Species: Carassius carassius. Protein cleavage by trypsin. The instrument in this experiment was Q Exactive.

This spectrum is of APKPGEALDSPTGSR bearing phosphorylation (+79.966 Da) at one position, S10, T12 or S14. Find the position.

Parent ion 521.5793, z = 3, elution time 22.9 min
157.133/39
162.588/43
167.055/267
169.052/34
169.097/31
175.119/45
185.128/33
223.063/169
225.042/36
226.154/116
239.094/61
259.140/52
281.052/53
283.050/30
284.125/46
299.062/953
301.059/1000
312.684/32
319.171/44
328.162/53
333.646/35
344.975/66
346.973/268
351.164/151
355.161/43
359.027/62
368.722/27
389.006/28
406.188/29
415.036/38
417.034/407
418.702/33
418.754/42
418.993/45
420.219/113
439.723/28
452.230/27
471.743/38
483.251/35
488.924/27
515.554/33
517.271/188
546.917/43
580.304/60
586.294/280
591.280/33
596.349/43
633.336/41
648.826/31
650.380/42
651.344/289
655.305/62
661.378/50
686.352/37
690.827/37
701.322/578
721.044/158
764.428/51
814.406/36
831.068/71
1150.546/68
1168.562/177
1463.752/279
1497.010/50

The observation of y5++ at 259.140, y4+ at 420.219 and y5+ at 517.271 is consistent with S10 and inconsistent with T12. y5++ at 259.140, y4+ at 420.219 and y5+ at 517.271 will fit S10 but will not fit S14. APKPGEALDS(ph)PTGSR, with S10 as the site.

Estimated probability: 99%
Identified fragments: 169.097 -> b2+ | 175.119 -> y1+ | 259.140 -> y5++ | 284.125 -> internal PGE | 319.171 -> y3+ | 351.164 -> y7-H3PO4++ | 355.161 -> internal PGEA | 420.219 -> y4+ | 517.271 -> y5+ | 580.304 -> b6+ | 586.294 -> y6-H3PO4+ | 633.336 -> b7-H2O+ | 648.826 -> y13-H3PO4++ | 651.344 -> b7+ | 701.322 -> y7-H3PO4+ | 764.428 -> b8+ | 814.406 -> y8-H3PO4+ | 1168.562 -> y12-H3PO4+